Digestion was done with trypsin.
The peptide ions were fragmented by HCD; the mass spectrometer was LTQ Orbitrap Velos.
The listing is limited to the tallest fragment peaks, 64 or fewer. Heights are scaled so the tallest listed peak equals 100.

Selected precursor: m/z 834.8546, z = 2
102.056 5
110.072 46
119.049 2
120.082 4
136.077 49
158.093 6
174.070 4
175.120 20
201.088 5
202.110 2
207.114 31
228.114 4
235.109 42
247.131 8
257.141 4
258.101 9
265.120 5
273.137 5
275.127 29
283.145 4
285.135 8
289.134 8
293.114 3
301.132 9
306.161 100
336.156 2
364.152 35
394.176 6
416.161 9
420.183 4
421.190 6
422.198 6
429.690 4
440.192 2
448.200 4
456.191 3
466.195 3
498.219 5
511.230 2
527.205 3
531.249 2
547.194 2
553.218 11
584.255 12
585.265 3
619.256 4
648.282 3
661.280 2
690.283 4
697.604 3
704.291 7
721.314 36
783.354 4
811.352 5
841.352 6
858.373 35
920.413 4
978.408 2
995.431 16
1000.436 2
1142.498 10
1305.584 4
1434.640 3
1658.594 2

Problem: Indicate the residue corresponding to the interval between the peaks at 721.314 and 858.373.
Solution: Gap 137.059: histidine (H), residue mass 137.059.

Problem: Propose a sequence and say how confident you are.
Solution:
1) YAEYFHHHYDMR, near certain

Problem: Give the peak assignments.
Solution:
m/z 175.12: y1
m/z 306.16: y2
m/z 421.19: y3
m/z 584.26: y4
m/z 721.31: y5
m/z 858.37: y6
m/z 429.69: y6^2+
m/z 995.43: y7
m/z 498.22: y7^2+
m/z 1142.50: y8
m/z 235.11: b2
m/z 364.15: b3
m/z 811.35: b6
m/z 158.09: y1-17
m/z 289.13: y2-17
m/z 704.29: y5-17
m/z 841.35: y6-17
m/z 978.41: y7-17
m/z 207.11: a2
m/z 336.16: a3
m/z 783.35: a6
m/z 201.09: int AE
m/z 247.13: int HH-28
m/z 257.14: int FH-28
m/z 265.12: int EY-28
m/z 273.14: int HY-28
m/z 275.13: int HH
m/z 285.14: int FH
m/z 293.11: int EY
m/z 301.13: int HY
m/z 416.16: int HYD
m/z 422.20: int FHH
m/z 448.20: int YFH
m/z 553.22: int HHYD
m/z 102.06: imm(E)
m/z 110.07: imm(H)
m/z 120.08: imm(F)
m/z 136.08: imm(Y)